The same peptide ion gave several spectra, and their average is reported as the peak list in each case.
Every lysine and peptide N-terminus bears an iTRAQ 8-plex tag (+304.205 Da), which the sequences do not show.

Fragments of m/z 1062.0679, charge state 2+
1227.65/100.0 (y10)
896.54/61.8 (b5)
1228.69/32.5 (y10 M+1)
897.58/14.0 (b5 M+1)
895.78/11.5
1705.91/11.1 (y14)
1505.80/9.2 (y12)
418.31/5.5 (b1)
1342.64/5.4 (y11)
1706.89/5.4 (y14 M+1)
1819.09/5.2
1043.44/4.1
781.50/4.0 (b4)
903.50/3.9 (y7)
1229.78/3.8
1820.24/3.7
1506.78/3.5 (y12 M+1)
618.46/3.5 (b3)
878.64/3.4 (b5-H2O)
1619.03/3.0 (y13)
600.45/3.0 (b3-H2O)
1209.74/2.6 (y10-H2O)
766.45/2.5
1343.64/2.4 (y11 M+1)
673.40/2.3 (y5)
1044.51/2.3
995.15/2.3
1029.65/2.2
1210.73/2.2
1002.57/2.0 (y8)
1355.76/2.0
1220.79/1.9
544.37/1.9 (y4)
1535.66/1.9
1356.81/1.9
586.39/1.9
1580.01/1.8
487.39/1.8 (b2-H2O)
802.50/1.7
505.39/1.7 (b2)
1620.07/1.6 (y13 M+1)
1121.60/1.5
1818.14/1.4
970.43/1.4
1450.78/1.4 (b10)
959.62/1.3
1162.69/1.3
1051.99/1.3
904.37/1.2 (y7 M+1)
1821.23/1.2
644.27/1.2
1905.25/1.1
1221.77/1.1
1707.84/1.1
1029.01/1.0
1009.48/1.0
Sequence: ISIYDPQVTEEQIQR 0.65; alternatively LSIYDPQVTEEQIQR 0.30

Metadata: Origin (species): Arabidopsis thaliana. Acquired with CID fragmentation. Fragments were measured at unit resolution, so match them within 0.5 m/z.